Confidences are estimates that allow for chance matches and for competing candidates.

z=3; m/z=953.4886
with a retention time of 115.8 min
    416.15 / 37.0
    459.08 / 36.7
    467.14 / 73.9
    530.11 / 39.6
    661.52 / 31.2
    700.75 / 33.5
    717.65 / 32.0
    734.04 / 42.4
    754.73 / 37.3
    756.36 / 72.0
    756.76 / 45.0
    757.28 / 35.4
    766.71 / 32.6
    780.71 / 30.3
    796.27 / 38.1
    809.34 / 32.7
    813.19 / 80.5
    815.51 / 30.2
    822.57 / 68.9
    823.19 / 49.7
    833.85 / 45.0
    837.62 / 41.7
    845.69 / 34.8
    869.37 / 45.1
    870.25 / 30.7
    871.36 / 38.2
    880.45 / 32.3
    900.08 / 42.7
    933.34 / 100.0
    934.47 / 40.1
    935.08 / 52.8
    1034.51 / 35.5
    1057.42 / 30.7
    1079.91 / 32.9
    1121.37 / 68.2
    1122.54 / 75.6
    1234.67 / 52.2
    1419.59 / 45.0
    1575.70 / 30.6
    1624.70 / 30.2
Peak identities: 933.34: y(8), 1034.51: y(9), 1121.37: y(10), 416.15: b(4), 756.36: b(15)^2, 1624.70: b(16), 813.19: b(16)^2, 869.37: b(17)^2, 1234.67: y(11) or b(24)^2, 934.47: y(8)+i
ID: GRSDIPQVM(ox)NGLGVAIISTPQGLM(ox)TDR
Confidence: 0.90
Competing matches: none close
PTMs: oxidation on M9 and oxidation on M24
Chemical formula: C119H204N36O41S2
Theoretical neutral mass: 2857.4426 Da
Error: +0.5 ppm
Bonds covered: 6 of 26
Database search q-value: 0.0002
Source protein: Small ribosomal subunit protein uS8 (rpsH, Q0K633)
Location: 89-115
Species: Cupriavidus necator
Order not fixed by the main ion series: G1-D4, I5-A15, P20-R27

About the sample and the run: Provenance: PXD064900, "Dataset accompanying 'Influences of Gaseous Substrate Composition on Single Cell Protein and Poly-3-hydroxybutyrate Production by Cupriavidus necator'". Origin (species): Cupriavidus necator H16. Recorded for this sample: strain: H16 (ATCC 17699); material: cell pellet; medium: defined minimal medium DSM 55 modified. The proteins underwent trypsin digestion. Instrument | Orbitrap Fusion Lumos. The fragment scans are low resolution (about ±0.5 m/z).